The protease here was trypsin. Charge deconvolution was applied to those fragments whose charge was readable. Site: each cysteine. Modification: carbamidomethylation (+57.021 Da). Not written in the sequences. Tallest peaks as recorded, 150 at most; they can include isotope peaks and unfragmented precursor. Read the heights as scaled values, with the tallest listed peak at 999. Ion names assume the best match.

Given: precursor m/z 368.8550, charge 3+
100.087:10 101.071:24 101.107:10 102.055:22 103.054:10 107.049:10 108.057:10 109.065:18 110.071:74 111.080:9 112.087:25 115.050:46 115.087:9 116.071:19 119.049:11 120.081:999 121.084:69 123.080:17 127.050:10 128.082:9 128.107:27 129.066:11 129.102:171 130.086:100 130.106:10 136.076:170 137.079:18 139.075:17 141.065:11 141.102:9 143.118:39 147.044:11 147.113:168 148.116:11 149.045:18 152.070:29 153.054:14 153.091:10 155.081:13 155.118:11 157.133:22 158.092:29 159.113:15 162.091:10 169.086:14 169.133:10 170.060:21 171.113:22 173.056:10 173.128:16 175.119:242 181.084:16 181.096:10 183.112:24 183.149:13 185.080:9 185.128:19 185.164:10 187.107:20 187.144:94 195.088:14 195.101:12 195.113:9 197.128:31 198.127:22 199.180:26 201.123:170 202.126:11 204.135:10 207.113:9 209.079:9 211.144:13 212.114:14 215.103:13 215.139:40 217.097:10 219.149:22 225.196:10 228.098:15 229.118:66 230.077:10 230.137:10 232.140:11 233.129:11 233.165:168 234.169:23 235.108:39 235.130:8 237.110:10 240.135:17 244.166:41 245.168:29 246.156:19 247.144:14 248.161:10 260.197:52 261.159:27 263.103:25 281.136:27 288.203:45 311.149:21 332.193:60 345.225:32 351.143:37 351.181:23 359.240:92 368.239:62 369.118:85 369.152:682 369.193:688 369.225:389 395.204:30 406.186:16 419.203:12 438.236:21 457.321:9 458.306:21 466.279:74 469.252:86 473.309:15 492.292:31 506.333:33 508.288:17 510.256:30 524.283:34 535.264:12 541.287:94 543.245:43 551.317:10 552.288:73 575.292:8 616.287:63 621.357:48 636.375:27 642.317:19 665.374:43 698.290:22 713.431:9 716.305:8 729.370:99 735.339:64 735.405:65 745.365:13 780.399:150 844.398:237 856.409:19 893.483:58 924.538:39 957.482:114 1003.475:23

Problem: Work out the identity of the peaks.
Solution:
101.07 Q immonium
101.11 K immonium
110.07 H immonium
120.08 F immonium
121.08 F immonium isotope
129.10 y1-H2O
130.09 y1-NH3
130.11 y1-H2O isotope
147.11 y1
148.12 y1 isotope
233.17 a2
234.17 a2 isotope
235.13 y4²⁺
261.16 b2
332.19 y3
469.25 y4
552.29 y5-CH4SO
616.29 y5
665.37 y6-CH4SO
729.37 y6
780.40 y7-CH4SO
844.40 y7
893.48 y8-CH4SO
957.48 y8

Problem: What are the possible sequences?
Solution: FLDLM(ox)HGQK (0.99)

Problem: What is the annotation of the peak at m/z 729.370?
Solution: It is y6 at m/z 729.370: the last 6 residues (LMHGQK), charge 1+.

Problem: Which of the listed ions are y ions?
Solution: y1, y3, y4, y5, y6, y7 and y8.

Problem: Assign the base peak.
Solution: That peak, m/z 120.081, is F immonium: the immonium ion of phenylalanine.